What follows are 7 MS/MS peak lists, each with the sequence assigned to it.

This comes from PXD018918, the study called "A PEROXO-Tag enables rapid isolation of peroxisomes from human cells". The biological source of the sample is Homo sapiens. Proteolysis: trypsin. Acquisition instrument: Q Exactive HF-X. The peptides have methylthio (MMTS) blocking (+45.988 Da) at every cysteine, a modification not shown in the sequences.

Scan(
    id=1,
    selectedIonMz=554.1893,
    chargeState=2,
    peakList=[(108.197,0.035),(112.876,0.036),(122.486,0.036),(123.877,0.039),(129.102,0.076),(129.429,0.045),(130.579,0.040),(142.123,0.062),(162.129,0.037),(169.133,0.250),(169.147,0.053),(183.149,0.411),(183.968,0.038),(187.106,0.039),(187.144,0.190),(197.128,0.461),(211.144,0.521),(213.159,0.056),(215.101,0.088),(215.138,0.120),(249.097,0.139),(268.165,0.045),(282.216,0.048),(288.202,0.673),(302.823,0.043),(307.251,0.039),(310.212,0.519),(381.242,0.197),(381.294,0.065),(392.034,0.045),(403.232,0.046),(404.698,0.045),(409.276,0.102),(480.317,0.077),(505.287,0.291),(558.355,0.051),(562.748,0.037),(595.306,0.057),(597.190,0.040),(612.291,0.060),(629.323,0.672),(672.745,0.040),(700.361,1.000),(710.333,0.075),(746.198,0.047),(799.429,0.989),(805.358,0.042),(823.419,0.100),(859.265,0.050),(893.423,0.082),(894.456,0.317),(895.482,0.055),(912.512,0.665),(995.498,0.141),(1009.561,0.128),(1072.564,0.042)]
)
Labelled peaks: 597.19 y5 | 746.20 y6 | 859.27 y7 | 249.10 b2 | 129.10 y1-H2O | 187.11 y2-NH3
Best candidate: (pyro)-QHICDECGK, probable, 90%
Elemental formula: C42H66N12O15S4; Theoretical neutral mass: 1106.3653 Da; Mass error: -1.2 ppm; Intensity explained: 4%; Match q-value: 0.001; Organism: Homo sapiens

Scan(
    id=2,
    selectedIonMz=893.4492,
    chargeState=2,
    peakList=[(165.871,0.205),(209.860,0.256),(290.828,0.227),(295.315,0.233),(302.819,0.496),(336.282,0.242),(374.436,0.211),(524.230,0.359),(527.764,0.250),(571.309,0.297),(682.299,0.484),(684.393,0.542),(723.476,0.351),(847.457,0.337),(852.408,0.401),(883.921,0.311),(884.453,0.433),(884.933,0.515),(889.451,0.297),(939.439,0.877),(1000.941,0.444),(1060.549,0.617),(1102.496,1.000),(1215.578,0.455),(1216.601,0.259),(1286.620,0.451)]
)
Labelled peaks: 524.23 y4 | 682.30 y6 | 852.41 y8 | 939.44 y9 | 1102.50 y10 | 1215.58 y11 | 1286.62 y12 | 571.31 b6 | 684.39 b7 | 847.46 b8 | 884.45 precursor-H2O++ | 884.93 precursor-NH3++
Best candidate: TDGILALYSGLSASLCR, probable, 90%
Elemental formula: C76H128N20O25S2; Theoretical neutral mass: 1784.8801 Da; Mass error: +2.1 ppm; Intensity explained: 58%; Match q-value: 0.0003; Organism: Homo sapiens

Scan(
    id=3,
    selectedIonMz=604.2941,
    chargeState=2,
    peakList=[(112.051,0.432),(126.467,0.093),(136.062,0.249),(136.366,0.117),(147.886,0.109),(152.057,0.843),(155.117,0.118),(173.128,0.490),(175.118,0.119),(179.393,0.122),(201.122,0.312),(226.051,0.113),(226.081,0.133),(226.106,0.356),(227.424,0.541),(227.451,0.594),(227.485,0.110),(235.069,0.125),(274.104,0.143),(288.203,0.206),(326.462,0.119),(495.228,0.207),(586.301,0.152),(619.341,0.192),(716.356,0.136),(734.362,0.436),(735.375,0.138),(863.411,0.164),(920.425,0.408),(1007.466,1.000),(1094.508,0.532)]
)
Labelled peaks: 175.12 y1 | 288.20 y2 | 619.34 y5 | 734.36 y6 | 863.41 y7 | 920.43 y8 | 1007.47 y9 | 1094.51 y10 | 201.12 b2 | 716.36 y6-H2O | 495.23 y9-H2O++ | 173.13 a2 | 274.10 int. SGE
Best candidate: LSSGEDTTELR, confident, 99%
Elemental formula: C48H82N14O22; Theoretical neutral mass: 1206.5728 Da; Mass error: +0.7 ppm; Intensity explained: 49%; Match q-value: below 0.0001; Organism: Homo sapiens

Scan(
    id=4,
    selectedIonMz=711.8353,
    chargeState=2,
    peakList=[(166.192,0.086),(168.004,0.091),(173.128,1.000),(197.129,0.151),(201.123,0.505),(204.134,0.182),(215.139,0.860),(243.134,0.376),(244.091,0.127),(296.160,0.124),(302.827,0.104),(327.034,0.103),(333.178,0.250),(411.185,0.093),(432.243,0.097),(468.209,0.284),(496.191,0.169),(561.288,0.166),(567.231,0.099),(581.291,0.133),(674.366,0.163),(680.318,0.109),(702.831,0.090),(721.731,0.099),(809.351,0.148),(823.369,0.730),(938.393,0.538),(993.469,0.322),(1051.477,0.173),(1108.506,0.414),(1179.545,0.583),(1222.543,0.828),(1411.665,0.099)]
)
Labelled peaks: 496.19 y4 | 567.23 y5 | 809.35 y7 | 938.39 y8 | 1051.48 y9 | 1222.54 y11 | 201.12 b2 | 173.13 a2 | 702.83 precursor-H2O++
Best candidate: TVGNIEELAAECK, confident, 99%
Elemental formula: C58H99N15O22S2; Theoretical neutral mass: 1421.6531 Da; Mass error: +2.1 ppm; Intensity explained: 38%; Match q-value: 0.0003; Organism: Homo sapiens
Likely co-fragmented peptide: EIADGLCLEVEGK [z=2] - 204.13 y2 | 243.13 b2 | 333.18 y3 | 432.24 y4 | 561.29 y5 | 674.37 y6 | 823.37 y7 | 993.47 y9 | 1108.51 y10

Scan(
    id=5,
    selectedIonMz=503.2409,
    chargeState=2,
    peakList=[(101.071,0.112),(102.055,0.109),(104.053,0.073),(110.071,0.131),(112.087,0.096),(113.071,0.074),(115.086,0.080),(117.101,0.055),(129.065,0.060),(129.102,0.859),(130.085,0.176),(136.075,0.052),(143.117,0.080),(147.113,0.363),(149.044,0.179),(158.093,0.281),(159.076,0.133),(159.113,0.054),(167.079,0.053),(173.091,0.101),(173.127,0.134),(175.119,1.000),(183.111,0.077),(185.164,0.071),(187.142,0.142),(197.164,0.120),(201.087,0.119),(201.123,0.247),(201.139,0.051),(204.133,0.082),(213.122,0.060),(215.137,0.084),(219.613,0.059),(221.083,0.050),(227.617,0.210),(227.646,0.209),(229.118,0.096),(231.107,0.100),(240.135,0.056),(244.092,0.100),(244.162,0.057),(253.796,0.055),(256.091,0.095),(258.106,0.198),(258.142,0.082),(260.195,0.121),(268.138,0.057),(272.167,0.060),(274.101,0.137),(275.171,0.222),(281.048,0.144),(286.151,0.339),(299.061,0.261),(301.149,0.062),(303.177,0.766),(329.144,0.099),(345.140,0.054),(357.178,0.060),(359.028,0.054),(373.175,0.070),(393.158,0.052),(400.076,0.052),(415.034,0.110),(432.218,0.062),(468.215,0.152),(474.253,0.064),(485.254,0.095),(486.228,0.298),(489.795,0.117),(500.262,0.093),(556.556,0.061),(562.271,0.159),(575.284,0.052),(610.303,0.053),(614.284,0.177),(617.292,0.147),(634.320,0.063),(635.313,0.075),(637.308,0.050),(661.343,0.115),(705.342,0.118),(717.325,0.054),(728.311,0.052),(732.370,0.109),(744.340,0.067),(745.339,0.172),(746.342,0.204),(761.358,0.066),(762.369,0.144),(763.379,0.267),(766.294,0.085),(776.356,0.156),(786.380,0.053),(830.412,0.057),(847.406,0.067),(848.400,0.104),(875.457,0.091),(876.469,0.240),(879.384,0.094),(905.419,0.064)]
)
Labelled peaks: 175.12 y1 | 303.18 y2 | 562.27 y4 | 661.34 y5 | 847.41 y7 | 159.08 b2 | 274.10 b3 | 345.14 b4 | 158.09 y1-NH3 | 286.15 y2-NH3 | 256.09 b3-H2O | 101.07 Q immonium | 104.05 M immonium | 112.09 R-NH3 immonium
Best candidate: ASDAVQMQR, confident, 99%
Elemental formula: C39H68N14O15S; Theoretical neutral mass: 1004.4709 Da; Mass error: -3.7 ppm; Intensity explained: 25%; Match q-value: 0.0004; Organism: Homo sapiens

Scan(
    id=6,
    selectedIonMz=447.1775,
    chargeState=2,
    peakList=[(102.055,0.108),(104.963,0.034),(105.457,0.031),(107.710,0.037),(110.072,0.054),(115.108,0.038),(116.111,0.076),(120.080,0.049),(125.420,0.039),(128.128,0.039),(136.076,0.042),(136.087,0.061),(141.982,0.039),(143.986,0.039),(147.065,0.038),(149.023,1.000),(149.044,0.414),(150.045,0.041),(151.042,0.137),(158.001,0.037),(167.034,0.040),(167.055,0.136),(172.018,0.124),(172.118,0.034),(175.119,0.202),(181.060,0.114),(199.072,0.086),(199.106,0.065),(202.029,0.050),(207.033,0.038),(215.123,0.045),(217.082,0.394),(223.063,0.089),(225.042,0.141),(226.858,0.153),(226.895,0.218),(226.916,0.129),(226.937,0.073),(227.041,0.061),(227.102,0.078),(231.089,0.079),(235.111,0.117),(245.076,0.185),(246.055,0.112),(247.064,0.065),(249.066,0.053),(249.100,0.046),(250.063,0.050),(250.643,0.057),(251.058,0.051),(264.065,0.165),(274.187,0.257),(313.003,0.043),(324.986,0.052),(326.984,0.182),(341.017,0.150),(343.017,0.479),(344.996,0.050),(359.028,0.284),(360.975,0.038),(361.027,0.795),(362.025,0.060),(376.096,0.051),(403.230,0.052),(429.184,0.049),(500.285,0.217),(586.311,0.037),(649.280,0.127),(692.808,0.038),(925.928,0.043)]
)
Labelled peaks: 175.12 y1 | 274.19 y2 | 403.23 y3 | 500.29 y4 | 250.64 y4++ | 649.28 y5 | 245.08 b2 | 217.08 a2 | 102.06 E immonium
Best candidate: DECPEVR, confident, 99%
Elemental formula: C34H56N10O14S2; Theoretical neutral mass: 892.3419 Da; Mass error: -1.6 ppm; Intensity explained: 19%; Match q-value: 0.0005; Organism: Homo sapiens

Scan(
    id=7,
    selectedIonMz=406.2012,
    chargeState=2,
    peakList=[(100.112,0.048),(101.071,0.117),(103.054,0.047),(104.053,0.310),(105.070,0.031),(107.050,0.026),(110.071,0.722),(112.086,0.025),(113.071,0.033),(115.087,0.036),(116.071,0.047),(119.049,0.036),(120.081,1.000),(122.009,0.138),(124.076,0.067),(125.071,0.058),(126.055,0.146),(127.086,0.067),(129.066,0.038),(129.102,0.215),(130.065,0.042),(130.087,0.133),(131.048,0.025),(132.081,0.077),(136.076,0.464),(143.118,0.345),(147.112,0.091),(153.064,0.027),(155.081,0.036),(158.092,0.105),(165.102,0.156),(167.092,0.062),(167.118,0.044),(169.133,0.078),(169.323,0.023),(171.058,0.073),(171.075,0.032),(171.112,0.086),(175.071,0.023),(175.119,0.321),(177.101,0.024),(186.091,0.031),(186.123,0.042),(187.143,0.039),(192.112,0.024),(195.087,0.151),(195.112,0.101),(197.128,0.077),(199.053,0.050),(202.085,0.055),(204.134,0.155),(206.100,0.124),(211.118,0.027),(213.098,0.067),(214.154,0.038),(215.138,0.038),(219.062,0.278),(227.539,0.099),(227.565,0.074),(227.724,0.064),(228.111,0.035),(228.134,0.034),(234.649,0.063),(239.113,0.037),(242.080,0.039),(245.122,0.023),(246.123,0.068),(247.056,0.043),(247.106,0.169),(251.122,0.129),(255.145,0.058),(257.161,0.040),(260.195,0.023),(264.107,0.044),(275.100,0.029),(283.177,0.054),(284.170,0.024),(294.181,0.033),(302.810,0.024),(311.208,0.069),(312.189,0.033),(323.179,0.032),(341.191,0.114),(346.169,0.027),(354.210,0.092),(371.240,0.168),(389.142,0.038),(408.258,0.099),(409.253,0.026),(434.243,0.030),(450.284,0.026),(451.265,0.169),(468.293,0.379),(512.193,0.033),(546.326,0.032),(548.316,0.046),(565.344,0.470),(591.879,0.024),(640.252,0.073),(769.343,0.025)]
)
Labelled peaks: 175.12 y1 | 371.24 y3 | 468.29 y4 | 234.65 y4++ | 565.34 y5 | 283.18 y5++ | 247.06 b2 | 158.09 y1-NH3 | 257.16 y2-NH3 | 354.21 y3-NH3 | 450.28 y4-H2O | 451.27 y4-NH3 | 548.32 y5-NH3 | 122.01 a1 | 219.06 a2 | 294.18 int. PPV | 112.09 R-NH3 immonium
Best candidate: CPPPPVR, probable, 90%
Elemental formula: C35H58N10O8S2; Theoretical neutral mass: 810.3881 Da; Mass error: -0.3 ppm; Intensity explained: 25%; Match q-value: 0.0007; Organism: Homo sapiens